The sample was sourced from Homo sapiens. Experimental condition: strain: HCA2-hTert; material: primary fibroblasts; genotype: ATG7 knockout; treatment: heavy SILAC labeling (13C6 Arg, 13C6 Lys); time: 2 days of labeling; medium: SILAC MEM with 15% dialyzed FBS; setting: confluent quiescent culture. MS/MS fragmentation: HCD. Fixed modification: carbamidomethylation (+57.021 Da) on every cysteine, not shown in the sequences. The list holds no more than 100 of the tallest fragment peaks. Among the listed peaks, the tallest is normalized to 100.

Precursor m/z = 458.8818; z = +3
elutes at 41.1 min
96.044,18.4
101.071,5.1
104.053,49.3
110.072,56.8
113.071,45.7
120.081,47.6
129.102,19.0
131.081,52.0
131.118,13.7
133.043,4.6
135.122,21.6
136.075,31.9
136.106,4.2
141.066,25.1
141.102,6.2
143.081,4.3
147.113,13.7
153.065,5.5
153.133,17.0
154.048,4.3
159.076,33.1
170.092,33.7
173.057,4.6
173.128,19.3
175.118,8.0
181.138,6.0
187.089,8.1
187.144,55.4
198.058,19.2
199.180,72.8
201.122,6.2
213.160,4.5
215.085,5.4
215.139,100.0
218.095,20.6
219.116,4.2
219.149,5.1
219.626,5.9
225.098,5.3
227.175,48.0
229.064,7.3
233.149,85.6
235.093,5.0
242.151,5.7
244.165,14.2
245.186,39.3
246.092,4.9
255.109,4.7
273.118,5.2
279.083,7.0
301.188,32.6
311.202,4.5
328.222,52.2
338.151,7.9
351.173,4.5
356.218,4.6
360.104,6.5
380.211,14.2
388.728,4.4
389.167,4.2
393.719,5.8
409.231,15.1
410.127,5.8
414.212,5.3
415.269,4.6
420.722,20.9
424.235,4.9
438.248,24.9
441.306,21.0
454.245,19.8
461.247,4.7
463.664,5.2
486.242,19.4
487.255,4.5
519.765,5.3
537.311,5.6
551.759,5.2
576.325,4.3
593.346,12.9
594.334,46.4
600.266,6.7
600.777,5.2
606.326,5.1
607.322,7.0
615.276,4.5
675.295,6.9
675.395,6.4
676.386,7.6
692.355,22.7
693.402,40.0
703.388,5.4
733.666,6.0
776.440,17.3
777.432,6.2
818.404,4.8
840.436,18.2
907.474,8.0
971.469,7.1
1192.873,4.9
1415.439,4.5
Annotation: Imm-M (104.05) | Imm-H (110.07) | y1-H2O+ (129.10) | a2+ (131.08) | b2-H2O+ (141.07) | y1+ (147.11) | b2+ (159.08) | y4++ (219.63) | y2+ (244.17) | b3-H2O+ (255.11) | b3+ (273.12) | y3+ (301.19) | y8++ (420.72) | y4+ (438.25) | y9-CH4SO++ (454.25) | y9++ (486.24) | y10-CH4SO++ (519.77) | y5+ (537.31) | y10++ (551.76) | y6+ (594.33) | y11-NH3++ (600.27) | y7+ (693.40) | y8-CH4SO+ (776.44) | y8+ (840.44) | y9-CH4SO+ (907.47) | y9+ (971.47)
Rank 1: GTNMMM(+15.99)VGVHGPK (99%)
Modifications: oxidation on M6
Precursor mass error: -1.3 ppm
Share of listed intensity explained: 33%
Bond coverage: 11 of 12
Taxon: Homo sapiens
Neutral mass: 1373.624 Da